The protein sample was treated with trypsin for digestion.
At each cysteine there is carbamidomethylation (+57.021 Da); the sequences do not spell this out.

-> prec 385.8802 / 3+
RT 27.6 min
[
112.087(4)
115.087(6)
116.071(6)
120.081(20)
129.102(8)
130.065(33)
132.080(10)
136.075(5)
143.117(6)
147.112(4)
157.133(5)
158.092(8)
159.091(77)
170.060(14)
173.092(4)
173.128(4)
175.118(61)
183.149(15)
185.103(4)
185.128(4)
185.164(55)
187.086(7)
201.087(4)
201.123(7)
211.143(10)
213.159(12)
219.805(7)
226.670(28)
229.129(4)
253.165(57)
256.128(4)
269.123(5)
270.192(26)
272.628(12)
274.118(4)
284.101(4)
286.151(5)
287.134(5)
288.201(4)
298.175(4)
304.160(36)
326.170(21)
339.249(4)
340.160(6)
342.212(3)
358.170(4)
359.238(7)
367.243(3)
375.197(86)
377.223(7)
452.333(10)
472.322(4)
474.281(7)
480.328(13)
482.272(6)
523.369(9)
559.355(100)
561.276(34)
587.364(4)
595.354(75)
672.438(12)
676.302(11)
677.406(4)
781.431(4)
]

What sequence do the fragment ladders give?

For the precursor at m/z 385.8802 in charge state 3+, the neutral mass is 1154.619 Da.

Start at 19.018 (water plus a proton) and follow the y series from the C-terminus:
y1 175.118: +156.100 = R
y2 304.160: +129.042 = E
y3 375.197: +71.037 = A
y4 561.276: +186.079 = W
y5 676.302: +115.026 = D
Last y ion to MH+: 479.32 = an unassigned stretch

For the b series, read from the N-terminus and start from a proton (1.007):
b2 270.192: +269.185 = a gap, perhaps L/I + R
b3 367.243: +97.051 = P
b4 480.328: +113.085 = L/I
b5 595.354: +115.026 = D
b6 781.431: +186.077 = W
Going from the last b ion to the whole peptide (MH+ minus water): 356.18 = an unassigned stretch

Combined: [gap 269.185]PLDWAER. These steps give only the mass of each gap. Any L could be I.

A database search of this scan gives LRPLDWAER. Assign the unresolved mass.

- LR: calculated 269.185, observed 269.185
The peptide's calculated mass is 1154.620 Da.

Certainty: 0.99
Peak assignments: Imm-R-17 (112.087), y1-17 (158.092), Imm-W (159.091), internal AE-28 (173.092), y1 (175.118), internal PL-28 (183.149), internal AE (201.087), internal PL (211.143), b2-17 (253.165), b2 (270.192), y4-17^2 (272.628), y2-18 (286.151), y2-17 (287.134), y2 (304.160), internal PLD (326.170), a3 (339.249), y3-17 (358.170), b3 (367.243), y3 (375.197), a4 (452.333), b4 (480.328), internal RPLD (482.272), y4 (561.276), b5 (595.354), y5 (676.302), b6 (781.431)